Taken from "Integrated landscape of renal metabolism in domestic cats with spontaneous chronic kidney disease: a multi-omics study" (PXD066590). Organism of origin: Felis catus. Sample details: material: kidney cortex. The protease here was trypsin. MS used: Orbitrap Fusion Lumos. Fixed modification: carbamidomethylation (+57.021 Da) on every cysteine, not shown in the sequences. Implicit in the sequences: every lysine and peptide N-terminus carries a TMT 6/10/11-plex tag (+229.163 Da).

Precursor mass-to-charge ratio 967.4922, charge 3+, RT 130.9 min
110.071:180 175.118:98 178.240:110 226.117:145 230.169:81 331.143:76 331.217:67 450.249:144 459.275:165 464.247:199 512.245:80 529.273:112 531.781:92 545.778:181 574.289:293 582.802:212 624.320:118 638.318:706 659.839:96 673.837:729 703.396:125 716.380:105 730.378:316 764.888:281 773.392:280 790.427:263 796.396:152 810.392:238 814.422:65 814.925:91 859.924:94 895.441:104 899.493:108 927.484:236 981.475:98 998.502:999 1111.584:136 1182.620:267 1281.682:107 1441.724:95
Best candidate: TQPFSHYGQALCVALPQPFPAGER (99%)
Calculated monoisotopic mass: 2899.4642 Da
Mass error: -3.3 ppm
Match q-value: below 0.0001
From protein: Peptidase M1 leukotriene A4 hydrolase/aminopeptidase C-terminal domain-containing protein (RNPEP, A0ABI7YND1)
Protein's organism: Felis catus
Neutral mass: 2899.455 Da
Order not shown by the fragments: P3-F4, P16-Q17, P18-F19, P20-E23
Peak identities: y(1) at 175.118, y(5) at 529.273, y(7) at 773.392, y(9) at 998.502, y(10) at 1111.584, y(11) at 1182.620, y(12) at 1281.682, y(13) at 1441.724, b(1) at 331.217, b(2) at 459.275, b(4) at 703.396, b(5) at 790.427, b(6) at 927.484, b(6)++ at 464.247, b(7)++ at 545.778, b(8)++ at 574.289, b(9)++ at 638.318, b(10)++ at 673.837, b(11)++ at 730.378, b(12)++ at 810.392, b(13)++ at 859.924, b(14)++ at 895.441, y(5)-NH3 at 512.245, y(9)-NH3 at 981.475, a(6) at 899.493, QP internal at 226.117, CVA internal at 331.143, H immonium at 110.071, whole tag at 230.169